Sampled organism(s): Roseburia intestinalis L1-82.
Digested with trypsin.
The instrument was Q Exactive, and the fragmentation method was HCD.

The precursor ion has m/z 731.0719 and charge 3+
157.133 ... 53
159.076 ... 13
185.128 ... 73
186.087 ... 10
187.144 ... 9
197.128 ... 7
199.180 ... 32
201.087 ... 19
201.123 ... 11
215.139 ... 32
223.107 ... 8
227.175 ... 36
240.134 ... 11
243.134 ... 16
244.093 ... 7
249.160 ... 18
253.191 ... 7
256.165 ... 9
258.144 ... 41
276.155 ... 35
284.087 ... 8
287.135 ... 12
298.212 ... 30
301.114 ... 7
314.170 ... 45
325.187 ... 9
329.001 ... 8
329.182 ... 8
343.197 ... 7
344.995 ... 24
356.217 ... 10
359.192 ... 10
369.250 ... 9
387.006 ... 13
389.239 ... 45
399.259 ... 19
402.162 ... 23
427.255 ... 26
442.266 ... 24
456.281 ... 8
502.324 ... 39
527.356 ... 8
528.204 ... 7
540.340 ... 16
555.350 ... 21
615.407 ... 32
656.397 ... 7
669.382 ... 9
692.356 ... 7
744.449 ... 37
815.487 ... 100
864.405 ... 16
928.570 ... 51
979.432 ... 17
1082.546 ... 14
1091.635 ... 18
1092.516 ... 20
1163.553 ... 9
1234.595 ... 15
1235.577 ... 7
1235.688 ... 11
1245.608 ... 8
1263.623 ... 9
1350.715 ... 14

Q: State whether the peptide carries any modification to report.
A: No reportable modification.

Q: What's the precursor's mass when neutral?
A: 2190.194 Da [(m/z − 1.00728) × 3].

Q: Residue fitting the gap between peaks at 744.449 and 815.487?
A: The distance between the peaks is 71.038, which fits the residue mass of alanine (A), 71.037.

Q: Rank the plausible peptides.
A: ALITGVTGQDGSYLAELLLEK - 0.99

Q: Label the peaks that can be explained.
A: {"y2": 276.155, "y3": 389.239, "y4": 502.324, "y5": 615.407, "y6": 744.449, "y7": 815.487, "y8": 928.570, "y9": 1091.635, "y11": 1235.688, "y12": 1350.715, "b2": 185.128, "b3": 298.212, "b4": 399.259, "b5": 456.281, "b6": 555.350, "b7": 656.397, "b13": 1263.623, "y2-H2O": 258.144, "b12-H2O": 1082.546, "b13-H2O": 1245.608, "a2": 157.133, "a6": 527.356, "internal TG": 159.076, "internal GQ": 186.087, "internal IT-CO": 187.144, "internal IT-H2O": 197.128, "internal LI-CO": 199.180, "internal AE": 201.087, "internal VT": 201.123, "internal IT": 215.139, "internal LI": 227.175, "internal EL": 243.134, "internal QD": 244.093, "internal TGQ": 287.135, "internal GQD": 301.114, "internal LAE": 314.170, "internal ELL": 356.217, "internal TGVT": 359.192, "internal TGQD": 402.162, "internal LAEL": 427.255}

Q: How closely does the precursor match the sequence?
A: The calculated m/z equals 731.0667; accordingly, the error equals +7.1 ppm.

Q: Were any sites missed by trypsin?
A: No, none.

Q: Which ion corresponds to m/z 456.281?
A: At m/z 456.281: b5, corresponding to the first 5 residues (ALITG), charge 1+.